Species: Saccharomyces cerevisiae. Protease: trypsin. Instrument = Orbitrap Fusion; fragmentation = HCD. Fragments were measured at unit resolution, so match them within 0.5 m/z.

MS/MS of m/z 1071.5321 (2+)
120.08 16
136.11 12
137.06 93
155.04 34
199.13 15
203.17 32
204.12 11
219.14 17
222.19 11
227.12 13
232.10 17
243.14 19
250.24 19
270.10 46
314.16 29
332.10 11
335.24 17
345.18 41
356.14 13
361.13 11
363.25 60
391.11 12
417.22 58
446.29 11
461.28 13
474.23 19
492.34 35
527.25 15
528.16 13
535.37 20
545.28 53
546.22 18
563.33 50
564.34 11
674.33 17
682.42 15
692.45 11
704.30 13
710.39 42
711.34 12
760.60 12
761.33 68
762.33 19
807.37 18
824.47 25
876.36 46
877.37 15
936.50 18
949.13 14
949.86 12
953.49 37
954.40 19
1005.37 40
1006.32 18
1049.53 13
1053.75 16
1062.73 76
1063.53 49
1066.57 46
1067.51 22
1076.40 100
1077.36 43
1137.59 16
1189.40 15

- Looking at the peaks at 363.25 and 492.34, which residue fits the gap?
  Subtraction gives 129.09, which matches the residue mass of glutamate (E) (129.04).

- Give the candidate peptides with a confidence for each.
  K(+8)LIEAFNEIAEDSEQFDK(+8) (prob. 99%)

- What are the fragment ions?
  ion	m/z
imm(F)	120.08
y1-H2O	137.06
y1	155.04
a2	222.19
b2-H2O	232.10
b2	250.24
y2	270.10
a3	335.24
b3-H2O	345.18
b3	363.25
y3	417.22
b4-H2O	474.23
b4	492.34
y4-H2O	527.25
a5	535.37
y4	545.28
b5	563.33
b5 13C	564.34
y5	674.33
a6	682.42
b6-H2O	692.45
b6	710.39
b6 13C	711.34
y6	761.33
y6 13C	762.33
b7-NH3	807.37
b7	824.47
y7	876.36
y7 13C	877.37
b8-NH3	936.50
b8	953.49
b8 13C	954.40
y8	1005.37
y8 13C	1006.32
b9-NH3	1049.53
parent-H2O++	1062.73
b9	1066.57
b9 13C	1067.51
y9	1076.40
y9 13C	1077.36
b10	1137.59
y10	1189.40